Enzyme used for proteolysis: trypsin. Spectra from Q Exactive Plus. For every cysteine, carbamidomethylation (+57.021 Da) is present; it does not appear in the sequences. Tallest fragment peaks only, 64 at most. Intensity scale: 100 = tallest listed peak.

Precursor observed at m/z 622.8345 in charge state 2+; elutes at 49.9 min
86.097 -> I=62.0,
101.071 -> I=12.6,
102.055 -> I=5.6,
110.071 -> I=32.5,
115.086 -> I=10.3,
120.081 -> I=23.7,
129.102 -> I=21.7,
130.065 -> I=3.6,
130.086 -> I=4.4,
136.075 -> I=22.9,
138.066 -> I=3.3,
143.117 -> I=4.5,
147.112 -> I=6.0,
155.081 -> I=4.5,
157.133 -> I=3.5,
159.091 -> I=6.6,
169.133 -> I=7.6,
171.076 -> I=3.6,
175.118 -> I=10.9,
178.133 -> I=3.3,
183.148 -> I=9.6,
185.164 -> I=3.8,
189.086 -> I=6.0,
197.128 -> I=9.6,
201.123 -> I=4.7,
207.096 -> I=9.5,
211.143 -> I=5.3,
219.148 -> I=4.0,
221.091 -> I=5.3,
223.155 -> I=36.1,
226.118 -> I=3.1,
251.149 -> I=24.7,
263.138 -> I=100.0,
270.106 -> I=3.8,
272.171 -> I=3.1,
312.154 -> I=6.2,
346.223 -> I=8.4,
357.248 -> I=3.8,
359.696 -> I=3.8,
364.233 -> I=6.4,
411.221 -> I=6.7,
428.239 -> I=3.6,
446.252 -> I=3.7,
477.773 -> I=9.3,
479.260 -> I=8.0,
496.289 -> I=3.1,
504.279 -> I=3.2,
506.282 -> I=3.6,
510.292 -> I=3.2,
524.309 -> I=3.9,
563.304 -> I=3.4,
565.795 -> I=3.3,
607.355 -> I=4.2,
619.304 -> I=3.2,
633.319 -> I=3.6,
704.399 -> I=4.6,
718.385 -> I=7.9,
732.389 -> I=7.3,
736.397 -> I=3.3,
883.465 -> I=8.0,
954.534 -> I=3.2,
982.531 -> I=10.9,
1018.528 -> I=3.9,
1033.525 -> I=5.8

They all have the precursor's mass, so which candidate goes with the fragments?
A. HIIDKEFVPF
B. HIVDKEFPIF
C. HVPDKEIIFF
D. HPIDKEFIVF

The answer is A, HIIDKEFVPF. Matched ions (b and y): 8 for A, 1 for B, 0 for C and 0 for D.

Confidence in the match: fairly high
Fragment annotation:
263.138,y2
251.149,b2
364.233,b3
479.260,b4
607.355,b5
736.397,b6
883.465,b7
982.531,b8
346.223,b3-H2O
718.385,b6-H2O
359.696,b6-H2O²⁺
223.155,a2
954.534,a8
169.133,VP-CO internal
197.128,VP internal
504.279,KEFV internal
86.097,immonium L/I
102.055,immonium E
110.071,immonium H
120.081,immonium F